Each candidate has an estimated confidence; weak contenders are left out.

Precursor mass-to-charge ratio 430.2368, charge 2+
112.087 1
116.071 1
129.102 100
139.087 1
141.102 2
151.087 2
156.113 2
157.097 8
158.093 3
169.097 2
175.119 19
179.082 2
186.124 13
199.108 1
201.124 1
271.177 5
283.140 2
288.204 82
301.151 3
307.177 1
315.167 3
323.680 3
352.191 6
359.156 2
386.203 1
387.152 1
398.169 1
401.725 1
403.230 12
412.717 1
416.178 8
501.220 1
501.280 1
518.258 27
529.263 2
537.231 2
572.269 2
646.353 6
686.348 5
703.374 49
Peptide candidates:
- GVGKDDIR: 99%
Monoisotopic mass: 858.4559 Da | Error: +3.6 ppm | Explained intensity: 93% | Backbone bonds with an ion: 7 of 7 | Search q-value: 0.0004
Identified fragments: imm(R-17) (112.087); a2 (129.102); b2-18 (139.087); b2 (157.097); y1-17 (158.093); y1 (175.119); a3 (186.124); y2-17 (271.177); y2 (288.204); internal GKD (301.151); y5-17(2+) (315.167); y5(2+) (323.680); y6(2+) (352.191); internal KDD (359.156); y3-17 (386.203); y7(2+) (401.725); y3 (403.230); internal GKDD (416.178); y4 (518.258); b6 (572.269); y5 (646.353); y6-17 (686.348); y6 (703.374)

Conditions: Species of origin: Haloferax volcanii. Digestion: trypsin. Fragmentation by HCD; spectra measured on LTQ Orbitrap Velos.